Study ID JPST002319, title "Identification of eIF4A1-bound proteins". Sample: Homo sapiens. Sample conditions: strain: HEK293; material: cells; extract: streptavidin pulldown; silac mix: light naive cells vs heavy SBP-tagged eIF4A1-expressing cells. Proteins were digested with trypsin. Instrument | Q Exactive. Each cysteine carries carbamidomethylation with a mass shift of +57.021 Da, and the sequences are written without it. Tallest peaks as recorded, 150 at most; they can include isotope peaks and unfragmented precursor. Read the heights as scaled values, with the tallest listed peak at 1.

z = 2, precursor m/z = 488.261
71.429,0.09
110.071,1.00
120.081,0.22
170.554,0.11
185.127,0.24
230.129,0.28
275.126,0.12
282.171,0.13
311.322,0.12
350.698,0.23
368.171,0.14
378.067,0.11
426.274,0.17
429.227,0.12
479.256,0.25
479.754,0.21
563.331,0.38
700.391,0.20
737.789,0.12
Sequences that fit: {"QFHHQLR[Label:13C(6)15N(4)]": "near certain"}
Modified residues: a heavy SILAC label on R7
Intensity explained: 74%
Cleavages seen: 4 of 6
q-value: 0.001
Order not shown by the fragments: Q1-F2, Q5-L6
Peak assignments: 110.071 imm. H, 120.081 imm. F, 185.127 y1, 275.126 int(HH), 282.171 y4++, 350.698 y5++, 426.274 y3, 479.256 precursor-H2O++, 479.754 precursor-H2O++ M+1, 563.331 y4, 700.391 y5